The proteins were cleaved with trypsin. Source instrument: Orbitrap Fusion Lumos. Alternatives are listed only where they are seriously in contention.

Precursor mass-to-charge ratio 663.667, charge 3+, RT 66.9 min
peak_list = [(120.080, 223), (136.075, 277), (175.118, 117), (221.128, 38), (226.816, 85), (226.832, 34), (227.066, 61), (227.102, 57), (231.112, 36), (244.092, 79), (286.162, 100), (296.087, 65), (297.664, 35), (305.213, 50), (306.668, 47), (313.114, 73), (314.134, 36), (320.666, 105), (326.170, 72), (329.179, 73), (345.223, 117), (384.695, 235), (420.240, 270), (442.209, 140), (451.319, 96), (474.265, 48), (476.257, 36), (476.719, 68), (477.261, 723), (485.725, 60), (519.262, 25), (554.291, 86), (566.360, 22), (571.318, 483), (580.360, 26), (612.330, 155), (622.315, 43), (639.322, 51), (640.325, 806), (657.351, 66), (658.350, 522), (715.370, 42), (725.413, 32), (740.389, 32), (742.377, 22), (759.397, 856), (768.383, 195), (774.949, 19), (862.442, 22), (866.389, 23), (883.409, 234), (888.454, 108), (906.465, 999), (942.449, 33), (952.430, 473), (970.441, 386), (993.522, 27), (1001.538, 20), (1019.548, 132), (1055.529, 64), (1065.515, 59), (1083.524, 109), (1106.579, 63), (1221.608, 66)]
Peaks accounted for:
y1 +R 175.12
y3 +VA 345.22
y4 +E 474.27
y5 +P 571.32
y5++ 286.16
y6 +S 658.35
y7 +T 759.40
y8 +F 906.47
y9 +L 1019.55
y10 +S 1106.58
y11 +D 1221.61
b1 +(tmtpro)-N(deam) 420.24
b2 +G 477.26
b3 +Y 640.33
b4 +Q 768.38
b5 +D 883.41
b6 +S 970.44
b7 +L 1083.52
y5-NH3 554.29
y7-NH3 742.38
y8-H2O 888.45
y9-H2O 1001.54
b3-H2O 622.32
b5-NH3 866.39
b6-H2O 952.43
b7-H2O 1065.52
a3 612.33
a4 740.39
a6 942.45
a7 1055.53
int(PE) 227.10
int(QD) 244.09
int(SPE) 314.13
int(PEV) 326.17
imm(F) 120.08
imm(Y) 136.08
whole tag 305.21
First choice: (tmtpro)-N(deam)GYQDSLFTSPEVAR, firm
Molecular formula: C81[13C]7H134N20[15N]2O30
Matched intensity: 83%
Bonds covered: 13 of 14
Observed mass: 1987.979 Da
Residues the ladder does not order: V13-A14